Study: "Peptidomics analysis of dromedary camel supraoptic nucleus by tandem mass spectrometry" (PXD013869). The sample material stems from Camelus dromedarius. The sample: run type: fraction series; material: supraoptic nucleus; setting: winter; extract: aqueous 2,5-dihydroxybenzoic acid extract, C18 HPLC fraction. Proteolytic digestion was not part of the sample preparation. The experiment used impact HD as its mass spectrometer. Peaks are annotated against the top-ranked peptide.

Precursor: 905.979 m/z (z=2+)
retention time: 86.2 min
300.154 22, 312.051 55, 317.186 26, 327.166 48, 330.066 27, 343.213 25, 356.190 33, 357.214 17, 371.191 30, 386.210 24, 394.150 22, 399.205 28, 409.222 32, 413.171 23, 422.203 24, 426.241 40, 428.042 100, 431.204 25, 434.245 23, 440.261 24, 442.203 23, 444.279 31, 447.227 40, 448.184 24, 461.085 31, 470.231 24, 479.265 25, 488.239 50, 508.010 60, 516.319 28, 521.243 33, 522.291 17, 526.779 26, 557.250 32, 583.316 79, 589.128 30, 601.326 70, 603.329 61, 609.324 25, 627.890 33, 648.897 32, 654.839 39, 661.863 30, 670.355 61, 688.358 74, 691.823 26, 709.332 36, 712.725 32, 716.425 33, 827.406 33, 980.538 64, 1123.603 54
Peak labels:
  447.227 y4
  603.329 y5 +R
  1123.603 y9
  300.154 b3 +PTT
  488.239 b5 +TS
  601.326 b6 +L
  688.358 b7 +S
  470.231 b5-H2O
  583.316 b6-H2O
First choice: PTTTSLSPFYLRPPSF (high)
Calculated mass: 1809.9301 Da
Cleavages seen: 6 of 15
Observed mass: 1809.943 Da
Order not shown by the fragments: P1-T3, T4-S5, P8-L11, P13-F16